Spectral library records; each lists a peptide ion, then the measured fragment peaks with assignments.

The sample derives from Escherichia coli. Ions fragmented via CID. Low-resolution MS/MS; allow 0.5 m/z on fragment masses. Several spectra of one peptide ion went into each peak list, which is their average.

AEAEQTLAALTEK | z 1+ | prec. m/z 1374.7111
468.10 10
490.30 12 y4
539.20 10
543.40 11
561.30 28 y5
596.20 11
614.40 10 y6-H2O
632.30 33 y6
668.30 13
725.30 12 b7-H2O
726.40 10
739.20 12
745.40 15 y7
796.20 21
797.30 14
814.40 16 b8
846.30 14
867.30 38 b9-H2O
868.40 20 b9-H2O M+1
885.30 29 b9
886.30 11 b9 M+1
937.40 10
957.50 12 y9-NH3
974.50 15 y9
980.40 27 b10-H2O
981.40 12 b10-H2O M+1
998.40 17 b10
1063.60 10
1081.40 18
1097.50 12
1174.60 48 y11
1175.50 19 y11 M+1
1210.50 16 b12-H2O
1330.70 17
1331.70 11
1338.50 15
1339.40 13
1356.60 100 prec-H2O
1357.60 50
1358.70 16
Match confidence: 99%

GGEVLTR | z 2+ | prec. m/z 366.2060
115.20 4 b2
130.40 2
175.30 9 y1
229.10 4
244.10 14 b3
276.20 44 y2
277.30 3
291.20 3
298.10 2
300.10 7
309.10 15 y5²⁺
310.10 1
315.00 10
325.20 2 b4-H2O
337.90 2
339.10 3
339.70 1
343.00 50 b4
344.00 5
344.80 2
348.00 5
357.20 73 prec-H2O²⁺
358.30 10
389.20 100 y3
390.20 6 y3 M+1
425.10 2
428.10 3
438.20 4 b5-H2O
442.90 2
456.10 25 b5
457.00 3 b5 M+1
470.30 2 y4-H2O
488.30 58 y4
489.40 6 y4 M+1
539.20 3 b6-H2O
557.20 8 b6
560.20 4
561.30 2
599.50 1
617.40 4 y5
Match confidence: 99%